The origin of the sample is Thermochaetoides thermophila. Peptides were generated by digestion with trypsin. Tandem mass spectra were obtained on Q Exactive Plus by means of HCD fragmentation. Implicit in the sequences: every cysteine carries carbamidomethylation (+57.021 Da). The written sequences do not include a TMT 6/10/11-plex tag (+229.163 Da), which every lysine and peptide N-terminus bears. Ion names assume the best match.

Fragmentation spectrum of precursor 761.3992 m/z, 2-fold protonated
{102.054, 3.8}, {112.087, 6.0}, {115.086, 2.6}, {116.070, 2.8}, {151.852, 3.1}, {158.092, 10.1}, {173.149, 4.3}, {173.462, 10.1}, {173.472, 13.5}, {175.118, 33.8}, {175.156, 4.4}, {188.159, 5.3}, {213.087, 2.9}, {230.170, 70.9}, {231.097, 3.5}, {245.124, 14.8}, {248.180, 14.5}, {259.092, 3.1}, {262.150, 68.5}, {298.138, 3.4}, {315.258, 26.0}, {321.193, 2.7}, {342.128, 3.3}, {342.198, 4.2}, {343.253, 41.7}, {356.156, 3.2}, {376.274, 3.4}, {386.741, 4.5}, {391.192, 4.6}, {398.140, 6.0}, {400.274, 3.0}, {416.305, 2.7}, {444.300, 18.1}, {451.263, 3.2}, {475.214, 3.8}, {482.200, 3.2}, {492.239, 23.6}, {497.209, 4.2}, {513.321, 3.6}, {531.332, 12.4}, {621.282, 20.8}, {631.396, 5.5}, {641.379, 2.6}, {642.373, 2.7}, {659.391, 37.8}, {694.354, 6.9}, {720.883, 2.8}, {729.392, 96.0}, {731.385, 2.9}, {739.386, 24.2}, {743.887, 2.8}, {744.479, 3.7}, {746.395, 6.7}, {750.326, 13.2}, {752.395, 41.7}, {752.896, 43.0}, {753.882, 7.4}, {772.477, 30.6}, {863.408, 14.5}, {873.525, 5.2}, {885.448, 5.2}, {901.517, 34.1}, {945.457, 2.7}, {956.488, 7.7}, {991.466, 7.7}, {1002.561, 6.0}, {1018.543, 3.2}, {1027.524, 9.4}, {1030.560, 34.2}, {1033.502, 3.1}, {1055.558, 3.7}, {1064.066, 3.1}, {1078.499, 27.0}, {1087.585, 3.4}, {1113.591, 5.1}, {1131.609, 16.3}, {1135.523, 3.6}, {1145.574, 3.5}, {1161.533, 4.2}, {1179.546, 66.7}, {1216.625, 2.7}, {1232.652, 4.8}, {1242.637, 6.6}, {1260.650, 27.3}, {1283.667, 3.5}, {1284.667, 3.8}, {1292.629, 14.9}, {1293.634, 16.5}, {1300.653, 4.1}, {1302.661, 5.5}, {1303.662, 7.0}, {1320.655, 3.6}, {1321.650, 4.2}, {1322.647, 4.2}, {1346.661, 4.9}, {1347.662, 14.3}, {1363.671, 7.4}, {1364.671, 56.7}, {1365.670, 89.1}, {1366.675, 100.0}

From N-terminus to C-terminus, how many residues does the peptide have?
11 residues in total.

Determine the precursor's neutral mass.
Evaluating 2 × (m/z − 1.00728) gives 1520.784 Da.

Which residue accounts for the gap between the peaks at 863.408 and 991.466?
The step is 128.058; glutamine (Q) has residue mass 128.059 and matches it.

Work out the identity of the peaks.
y1 +R (175.118) | y2 +S (262.150) | y3 +E (391.192) | y4 +T (492.239) | y5 +E (621.282) | y6 +E (750.326) | y7 +L (863.408) | y8 +Q (991.466) | y9 +S (1078.499) | y10 +T (1179.546) | b1 +L (343.253) | b2 +T (444.300) | b3 +S (531.332) | b4 +Q (659.391) | b5 +L (772.477) | b6 +E (901.517) | b7 +E (1030.560) | b8 +T (1131.609) | b9 +E (1260.650) | y1-NH3 (158.092) | y2-NH3 (245.124) | y4-NH3 (475.214) | y10-H2O (1161.533) | b3-H2O (513.321) | b4-H2O (641.379) | b8-H2O (1113.591) | b9-H2O (1242.637) | a1 (315.258) | a2 (416.305) | a4 (631.396) | a5 (744.479) | a6 (873.525) | a7 (1002.561) | a9 (1232.652) | parent-H2O²⁺ (752.395) | internal-ET-H2O (213.087) | internal-ET (231.097) | internal-EE (259.092) | imm E (102.054) | imm R-NH3 (112.087) | whole tag (230.170) | parent-H2O²⁺ 13C (752.896)

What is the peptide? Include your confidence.
LTSQLEETESR (confidence 0.99)

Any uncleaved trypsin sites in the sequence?
Count: 0.